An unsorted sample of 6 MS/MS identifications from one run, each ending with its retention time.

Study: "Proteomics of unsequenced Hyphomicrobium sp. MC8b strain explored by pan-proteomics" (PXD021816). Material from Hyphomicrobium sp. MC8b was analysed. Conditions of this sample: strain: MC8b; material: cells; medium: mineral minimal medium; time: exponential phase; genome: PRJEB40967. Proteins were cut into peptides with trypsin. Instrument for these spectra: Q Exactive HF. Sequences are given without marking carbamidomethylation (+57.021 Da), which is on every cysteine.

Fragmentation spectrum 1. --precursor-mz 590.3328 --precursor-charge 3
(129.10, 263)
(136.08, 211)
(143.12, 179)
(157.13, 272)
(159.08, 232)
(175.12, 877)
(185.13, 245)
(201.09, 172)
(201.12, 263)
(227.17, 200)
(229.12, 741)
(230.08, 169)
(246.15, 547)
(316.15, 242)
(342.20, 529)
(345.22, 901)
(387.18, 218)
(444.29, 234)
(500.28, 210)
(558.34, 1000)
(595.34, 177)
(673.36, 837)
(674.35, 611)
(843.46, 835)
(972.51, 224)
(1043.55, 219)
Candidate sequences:
* ASIDLLLAEGIDNVVAR - confident, 99%
Annotation:
(129.10, 263) = ?
(136.08, 211) = ?
(143.12, 179) = ?
(157.13, 272) = internal LA-CO
(159.08, 232) = b2+
(175.12, 877) = y1+
(185.13, 245) = internal LA
(201.09, 172) = internal AE
(201.12, 263) = internal SI
(227.17, 200) = internal LL
(229.12, 741) = internal ID
(230.08, 169) = internal DN
(246.15, 547) = y2+
(316.15, 242) = ?
(342.20, 529) = internal IDL
(345.22, 901) = y3+
(387.18, 218) = b4+
(444.29, 234) = y4+
(500.28, 210) = b5+
(558.34, 1000) = y5+
(595.34, 177) = b6-H2O+
(673.36, 837) = y6+
(674.35, 611) = ?
(843.46, 835) = y8+
(972.51, 224) = y9+
(1043.55, 219) = y10+
Retention time: 87.0 min

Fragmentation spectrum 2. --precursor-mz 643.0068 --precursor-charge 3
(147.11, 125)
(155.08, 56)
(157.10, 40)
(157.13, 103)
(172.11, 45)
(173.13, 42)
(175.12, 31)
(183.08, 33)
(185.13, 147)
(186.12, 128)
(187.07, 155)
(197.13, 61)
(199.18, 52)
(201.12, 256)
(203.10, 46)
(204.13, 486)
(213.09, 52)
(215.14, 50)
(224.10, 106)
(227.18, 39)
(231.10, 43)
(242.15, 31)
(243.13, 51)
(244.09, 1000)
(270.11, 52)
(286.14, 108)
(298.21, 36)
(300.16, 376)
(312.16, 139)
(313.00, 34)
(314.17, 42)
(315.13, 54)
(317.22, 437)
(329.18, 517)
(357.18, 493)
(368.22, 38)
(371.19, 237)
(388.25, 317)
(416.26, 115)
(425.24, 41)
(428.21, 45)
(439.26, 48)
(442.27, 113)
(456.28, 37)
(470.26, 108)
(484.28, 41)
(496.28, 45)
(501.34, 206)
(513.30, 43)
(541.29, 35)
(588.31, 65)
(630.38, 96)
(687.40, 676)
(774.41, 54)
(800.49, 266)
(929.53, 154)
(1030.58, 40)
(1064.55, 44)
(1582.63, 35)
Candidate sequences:
* AGDIIADGPSTELGELALGK - confident, 99%
Annotation:
(147.11, 125) = y1+
(155.08, 56) = internal GP
(157.10, 40) = ?
(157.13, 103) = internal IA-CO
(172.11, 45) = ?
(173.13, 42) = ?
(175.12, 31) = ?
(183.08, 33) = ?
(185.13, 147) = internal IA
(186.12, 128) = y2-H2O+
(187.07, 155) = internal AD
(197.13, 61) = ?
(199.18, 52) = internal II-CO
(201.12, 256) = ?
(203.10, 46) = internal TE-CO
(204.13, 486) = y2+
(213.09, 52) = internal TE-H2O
(215.14, 50) = internal EL-CO
(224.10, 106) = ?
(227.18, 39) = internal II
(231.10, 43) = internal TE
(242.15, 31) = internal ALG
(243.13, 51) = internal EL
(244.09, 1000) = b3+
(270.11, 52) = internal DGP
(286.14, 108) = internal GDI
(298.21, 36) = internal IIA
(300.16, 376) = internal IAD
(312.16, 139) = ?
(313.00, 34) = ?
(314.17, 42) = internal ELA
(315.13, 54) = ?
(317.22, 437) = y3+
(329.18, 517) = a4+
(357.18, 493) = b4+
(368.22, 38) = ?
(371.19, 237) = internal GELA
(388.25, 317) = y4+
(416.26, 115) = ?
(425.24, 41) = ?
(428.21, 45) = ?
(439.26, 48) = ?
(442.27, 113) = a5+
(456.28, 37) = ?
(470.26, 108) = b5+
(484.28, 41) = ?
(496.28, 45) = ?
(501.34, 206) = y5+
(513.30, 43) = a6+
(541.29, 35) = b6+
(588.31, 65) = ?
(630.38, 96) = y6+
(687.40, 676) = y7+
(774.41, 54) = ?
(800.49, 266) = y8+
(929.53, 154) = y9+
(1030.58, 40) = y10+
(1064.55, 44) = ?
(1582.63, 35) = ?
Retention time: 80.2 min

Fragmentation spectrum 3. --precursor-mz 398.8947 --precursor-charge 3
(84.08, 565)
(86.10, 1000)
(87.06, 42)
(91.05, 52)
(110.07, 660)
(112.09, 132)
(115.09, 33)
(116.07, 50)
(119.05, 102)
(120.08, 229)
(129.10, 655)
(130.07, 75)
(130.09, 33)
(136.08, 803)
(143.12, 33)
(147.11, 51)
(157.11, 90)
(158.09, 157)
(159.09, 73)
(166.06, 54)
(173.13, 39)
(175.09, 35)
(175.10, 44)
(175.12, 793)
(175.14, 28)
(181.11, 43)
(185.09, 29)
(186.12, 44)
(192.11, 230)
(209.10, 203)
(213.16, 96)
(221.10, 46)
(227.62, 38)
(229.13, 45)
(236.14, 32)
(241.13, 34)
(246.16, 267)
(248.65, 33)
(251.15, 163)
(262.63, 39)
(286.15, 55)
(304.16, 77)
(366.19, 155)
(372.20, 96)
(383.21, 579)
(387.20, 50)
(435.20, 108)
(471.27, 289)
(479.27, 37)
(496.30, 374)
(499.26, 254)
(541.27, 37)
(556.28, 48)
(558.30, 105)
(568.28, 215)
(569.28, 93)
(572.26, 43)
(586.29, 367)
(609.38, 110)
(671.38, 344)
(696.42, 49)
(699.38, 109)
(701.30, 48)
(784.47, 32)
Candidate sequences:
* RENVSIIHAR - confident, 99%
Annotation:
(84.08, 565) = ?
(86.10, 1000) = imm(L/I)
(87.06, 42) = imm(N)
(91.05, 52) = ?
(110.07, 660) = imm(H)
(112.09, 132) = imm(R-NH3)
(115.09, 33) = ?
(116.07, 50) = ?
(119.05, 102) = ?
(120.08, 229) = ?
(129.10, 655) = ?
(130.07, 75) = ?
(130.09, 33) = ?
(136.08, 803) = ?
(143.12, 33) = ?
(147.11, 51) = ?
(157.11, 90) = y1-H2O+
(158.09, 157) = y1-NH3+
(159.09, 73) = ?
(166.06, 54) = ?
(173.13, 39) = ?
(175.09, 35) = ?
(175.10, 44) = ?
(175.12, 793) = y1+
(175.14, 28) = ?
(181.11, 43) = internal HA-CO
(185.09, 29) = ?
(186.12, 44) = ?
(192.11, 230) = y3++
(209.10, 203) = internal HA
(213.16, 96) = ?
(221.10, 46) = ?
(227.62, 38) = ?
(229.13, 45) = y2-NH3+
(236.14, 32) = ?
(241.13, 34) = b4-H2O++
(246.16, 267) = y2+
(248.65, 33) = y4++
(251.15, 163) = internal IH
(262.63, 39) = ?
(286.15, 55) = b2+
(304.16, 77) = ?
(366.19, 155) = y3-NH3+
(372.20, 96) = a3+
(383.21, 579) = y3+
(387.20, 50) = ?
(435.20, 108) = ?
(471.27, 289) = a4+
(479.27, 37) = y4-NH3+
(496.30, 374) = y4+
(499.26, 254) = b4+
(541.27, 37) = ?
(556.28, 48) = ?
(558.30, 105) = a5+
(568.28, 215) = b5-H2O+
(569.28, 93) = ?
(572.26, 43) = ?
(586.29, 367) = b5+
(609.38, 110) = y5+
(671.38, 344) = a6+
(696.42, 49) = y6+
(699.38, 109) = b6+
(701.30, 48) = ?
(784.47, 32) = ?
Retention time: 14.5 min

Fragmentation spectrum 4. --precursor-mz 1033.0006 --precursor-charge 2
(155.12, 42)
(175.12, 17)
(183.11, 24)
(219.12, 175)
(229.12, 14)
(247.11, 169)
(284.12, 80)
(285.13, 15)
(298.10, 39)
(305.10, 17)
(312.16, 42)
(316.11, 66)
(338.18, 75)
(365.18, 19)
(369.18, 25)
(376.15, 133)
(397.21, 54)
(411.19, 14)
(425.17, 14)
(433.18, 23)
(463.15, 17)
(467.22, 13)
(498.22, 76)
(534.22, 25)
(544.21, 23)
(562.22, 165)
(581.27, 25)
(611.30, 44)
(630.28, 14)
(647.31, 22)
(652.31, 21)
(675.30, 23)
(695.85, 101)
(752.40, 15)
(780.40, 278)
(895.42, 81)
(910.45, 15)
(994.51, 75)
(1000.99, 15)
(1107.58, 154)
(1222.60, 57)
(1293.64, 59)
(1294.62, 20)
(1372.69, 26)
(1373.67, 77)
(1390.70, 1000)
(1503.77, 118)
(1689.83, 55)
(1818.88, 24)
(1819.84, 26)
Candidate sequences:
* M(ox)VEGEIPADLVDKANEYR - confident, 99%
Annotation:
(155.12, 42) = ?
(175.12, 17) = y1+
(183.11, 24) = b2-CH4SO+
(219.12, 175) = a2+
(229.12, 14) = internal VE
(247.11, 169) = b2+
(284.12, 80) = internal PAD
(285.13, 15) = ?
(298.10, 39) = internal EGE-H2O
(305.10, 17) = ?
(312.16, 42) = b3-CH4SO+
(316.11, 66) = internal EGE
(338.18, 75) = y2+
(365.18, 19) = ?
(369.18, 25) = b4-CH4SO+
(376.15, 133) = b3+
(397.21, 54) = internal GEIP
(411.19, 14) = ?
(425.17, 14) = ?
(433.18, 23) = b4+
(463.15, 17) = ?
(467.22, 13) = y3+
(498.22, 76) = b5-CH4SO+
(534.22, 25) = a5+
(544.21, 23) = b5-H2O+
(562.22, 165) = b5+
(581.27, 25) = y4+
(611.30, 44) = b6-CH4SO+
(630.28, 14) = ?
(647.31, 22) = ?
(652.31, 21) = y5+
(675.30, 23) = b6+
(695.85, 101) = y12++
(752.40, 15) = y13++
(780.40, 278) = y6+
(895.42, 81) = y7+
(910.45, 15) = ?
(994.51, 75) = ?
(1000.99, 15) = p-CH4SO++
(1107.58, 154) = y9+
(1222.60, 57) = y10+
(1293.64, 59) = y11+
(1294.62, 20) = ?
(1372.69, 26) = y12-H2O+
(1373.67, 77) = y12-NH3+
(1390.70, 1000) = y12+
(1503.77, 118) = y13+
(1689.83, 55) = y15+
(1818.88, 24) = y16+
(1819.84, 26) = ?
Retention time: 59.9 min

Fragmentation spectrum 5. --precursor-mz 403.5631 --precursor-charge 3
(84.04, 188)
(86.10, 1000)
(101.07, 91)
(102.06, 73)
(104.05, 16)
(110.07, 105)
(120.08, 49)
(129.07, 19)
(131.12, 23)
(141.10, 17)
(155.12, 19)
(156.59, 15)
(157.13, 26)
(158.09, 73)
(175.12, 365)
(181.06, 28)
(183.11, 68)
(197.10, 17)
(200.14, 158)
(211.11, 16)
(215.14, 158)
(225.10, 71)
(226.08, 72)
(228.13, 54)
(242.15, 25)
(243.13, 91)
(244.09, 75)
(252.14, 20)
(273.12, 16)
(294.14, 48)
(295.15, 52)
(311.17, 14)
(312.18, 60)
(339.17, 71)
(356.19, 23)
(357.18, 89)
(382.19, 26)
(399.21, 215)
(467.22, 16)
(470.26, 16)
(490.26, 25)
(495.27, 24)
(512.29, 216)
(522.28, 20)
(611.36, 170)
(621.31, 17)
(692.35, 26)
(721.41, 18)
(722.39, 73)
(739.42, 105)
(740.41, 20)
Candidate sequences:
* LENLQVLSHR - confident, 99%
Annotation:
(84.04, 188) = imm(E-H2O)
(86.10, 1000) = imm(L/I)
(101.07, 91) = imm(Q)
(102.06, 73) = imm(E)
(104.05, 16) = ?
(110.07, 105) = imm(H)
(120.08, 49) = ?
(129.07, 19) = ?
(131.12, 23) = ?
(141.10, 17) = ?
(155.12, 19) = ?
(156.59, 15) = y2++
(157.13, 26) = ?
(158.09, 73) = y1-NH3+
(175.12, 365) = y1+
(181.06, 28) = ?
(183.11, 68) = ?
(197.10, 17) = internal SH-CO
(200.14, 158) = internal NL-CO
(211.11, 16) = ?
(215.14, 158) = a2+
(225.10, 71) = internal SH
(226.08, 72) = internal EN-H2O
(228.13, 54) = internal NL
(242.15, 25) = internal LQ
(243.13, 91) = b2+
(244.09, 75) = internal EN
(252.14, 20) = ?
(273.12, 16) = ?
(294.14, 48) = ?
(295.15, 52) = y2-NH3+
(311.17, 14) = ?
(312.18, 60) = y2+
(339.17, 71) = b3-H2O+
(356.19, 23) = internal NLQ
(357.18, 89) = b3+
(382.19, 26) = y3-NH3+
(399.21, 215) = y3+
(467.22, 16) = ?
(470.26, 16) = b4+
(490.26, 25) = ?
(495.27, 24) = y4-NH3+
(512.29, 216) = y4+
(522.28, 20) = ?
(611.36, 170) = y5+
(621.31, 17) = ?
(692.35, 26) = ?
(721.41, 18) = y6-H2O+
(722.39, 73) = y6-NH3+
(739.42, 105) = y6+
(740.41, 20) = ?
Retention time: 36.7 min

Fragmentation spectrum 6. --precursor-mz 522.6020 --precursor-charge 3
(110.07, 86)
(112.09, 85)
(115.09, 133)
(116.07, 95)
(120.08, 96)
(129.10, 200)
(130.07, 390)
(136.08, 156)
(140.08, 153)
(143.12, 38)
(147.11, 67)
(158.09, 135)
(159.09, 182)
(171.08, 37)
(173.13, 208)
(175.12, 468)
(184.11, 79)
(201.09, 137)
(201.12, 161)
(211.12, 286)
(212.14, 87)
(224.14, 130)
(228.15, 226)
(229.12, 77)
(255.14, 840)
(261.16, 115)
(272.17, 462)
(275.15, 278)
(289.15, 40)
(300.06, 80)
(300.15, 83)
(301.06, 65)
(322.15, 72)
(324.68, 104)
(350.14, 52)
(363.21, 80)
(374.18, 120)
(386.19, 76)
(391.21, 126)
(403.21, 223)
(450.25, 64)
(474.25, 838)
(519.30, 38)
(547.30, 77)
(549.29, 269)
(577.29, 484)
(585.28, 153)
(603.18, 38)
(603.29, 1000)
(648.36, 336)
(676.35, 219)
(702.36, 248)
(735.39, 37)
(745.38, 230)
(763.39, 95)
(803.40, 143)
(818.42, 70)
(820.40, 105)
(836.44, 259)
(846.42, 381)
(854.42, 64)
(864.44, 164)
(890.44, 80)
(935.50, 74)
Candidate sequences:
* ARYWVSTVEAMPR - confident, 99%
Annotation:
(110.07, 86) = ?
(112.09, 85) = imm(R-NH3)
(115.09, 133) = ?
(116.07, 95) = ?
(120.08, 96) = ?
(129.10, 200) = ?
(130.07, 390) = ?
(136.08, 156) = imm(Y)
(140.08, 153) = ?
(143.12, 38) = ?
(147.11, 67) = ?
(158.09, 135) = y1-NH3+
(159.09, 182) = imm(W)
(171.08, 37) = ?
(173.13, 208) = internal TV-CO
(175.12, 468) = y1+
(184.11, 79) = ?
(201.09, 137) = internal EA
(201.12, 161) = internal TV
(211.12, 286) = b2-NH3+
(212.14, 87) = ?
(224.14, 130) = ?
(228.15, 226) = b2+
(229.12, 77) = internal VE
(255.14, 840) = y2-NH3+
(261.16, 115) = ?
(272.17, 462) = y2+
(275.15, 278) = ?
(289.15, 40) = b4++
(300.06, 80) = ?
(300.15, 83) = internal VEA
(301.06, 65) = ?
(322.15, 72) = ?
(324.68, 104) = ?
(350.14, 52) = ?
(363.21, 80) = a3+
(374.18, 120) = b3-NH3+
(386.19, 76) = y3-NH3+
(391.21, 126) = b3+
(403.21, 223) = y3+
(450.25, 64) = ?
(474.25, 838) = y4+
(519.30, 38) = ?
(547.30, 77) = ?
(549.29, 269) = a4+
(577.29, 484) = b4+
(585.28, 153) = y5-H2O+
(603.18, 38) = ?
(603.29, 1000) = y5+
(648.36, 336) = a5+
(676.35, 219) = b5+
(702.36, 248) = y6+
(735.39, 37) = a6+
(745.38, 230) = b6-H2O+
(763.39, 95) = b6+
(803.40, 143) = y7+
(818.42, 70) = ?
(820.40, 105) = ?
(836.44, 259) = a7+
(846.42, 381) = b7-H2O+
(854.42, 64) = ?
(864.44, 164) = b7+
(890.44, 80) = y8+
(935.50, 74) = ?
Retention time: 50.5 min